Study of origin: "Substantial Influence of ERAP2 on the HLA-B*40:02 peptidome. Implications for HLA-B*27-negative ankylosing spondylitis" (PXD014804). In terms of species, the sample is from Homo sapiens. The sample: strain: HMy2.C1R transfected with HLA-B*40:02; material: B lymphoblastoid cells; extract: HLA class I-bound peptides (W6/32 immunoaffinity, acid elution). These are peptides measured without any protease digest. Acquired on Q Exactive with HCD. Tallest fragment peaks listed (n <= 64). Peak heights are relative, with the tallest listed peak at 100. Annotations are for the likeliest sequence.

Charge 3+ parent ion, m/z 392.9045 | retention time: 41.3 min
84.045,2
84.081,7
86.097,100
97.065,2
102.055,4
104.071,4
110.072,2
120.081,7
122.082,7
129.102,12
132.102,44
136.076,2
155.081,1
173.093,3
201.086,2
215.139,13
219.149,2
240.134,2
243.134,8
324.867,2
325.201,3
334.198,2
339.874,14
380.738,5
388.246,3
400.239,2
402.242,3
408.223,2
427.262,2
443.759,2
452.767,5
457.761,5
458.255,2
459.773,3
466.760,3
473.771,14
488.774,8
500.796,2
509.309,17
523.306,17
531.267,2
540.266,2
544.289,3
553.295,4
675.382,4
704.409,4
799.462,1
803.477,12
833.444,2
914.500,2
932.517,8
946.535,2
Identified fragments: Imm-E-H2O at 84.045, Imm-K-NH3 at 84.081, Imm-L/I at 86.097, Imm-E at 102.055, Imm-F at 120.081, y(1) at 132.102, a(2) at 215.139, b(2) at 243.134, b(7)²⁺ at 400.239, b(8)²⁺ at 473.771, b(9)²⁺ at 523.306, b(7) at 799.462, b(8) at 946.535
Assignment: IEKKKGDFVL
How sure: 90%
Close rivals: none
PTMs: none | Intensity explained: 57% | Bonds covered: 4 of 9 | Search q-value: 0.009 | Protein match: Guanylate-binding protein 4 (GBP4, Q96PP9) | Position in protein: 402-411 | Species: Homo sapiens | Order not shown by the fragments: I1-E2, K3-D7